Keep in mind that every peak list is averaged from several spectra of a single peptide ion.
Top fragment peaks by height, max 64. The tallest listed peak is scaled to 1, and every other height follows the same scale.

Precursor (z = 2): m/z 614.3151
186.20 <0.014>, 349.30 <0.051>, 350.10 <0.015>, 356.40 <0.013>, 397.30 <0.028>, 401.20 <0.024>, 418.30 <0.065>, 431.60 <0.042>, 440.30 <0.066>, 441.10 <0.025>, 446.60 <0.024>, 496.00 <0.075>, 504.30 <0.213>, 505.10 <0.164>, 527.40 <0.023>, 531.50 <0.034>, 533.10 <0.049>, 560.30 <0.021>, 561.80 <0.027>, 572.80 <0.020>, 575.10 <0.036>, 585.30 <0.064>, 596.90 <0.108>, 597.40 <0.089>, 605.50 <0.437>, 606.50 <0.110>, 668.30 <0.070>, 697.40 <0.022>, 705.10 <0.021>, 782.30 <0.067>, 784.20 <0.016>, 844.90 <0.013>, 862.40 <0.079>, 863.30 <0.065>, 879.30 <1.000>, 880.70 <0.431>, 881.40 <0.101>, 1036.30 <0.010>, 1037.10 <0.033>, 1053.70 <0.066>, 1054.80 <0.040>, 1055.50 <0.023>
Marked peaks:
349.30,b_3+
350.10,b_3+ M+1
401.20,y_3-NH3+
440.30,y_7++
504.30,y_8++
531.50,y_4+
533.10,y_9++
560.30,b_5+
605.50,prec-H2O++
668.30,y_5+
697.40,b_6+
862.40,y_7-NH3+
879.30,y_7+
1053.70,b_9+
1054.80,b_9+ M+1
First choice: YGKPNHLNER (prob. 99%)
Modified residues: none
Chemical formula: C53H82N18O16
Theoretical neutral mass: 1226.6156 Da
Bond coverage: 6 of 9
Species: Escherichia coli

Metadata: Biological source: Escherichia coli. Note that fragmentation was by CID. MS2 resolution: low (0.5 m/z tolerance).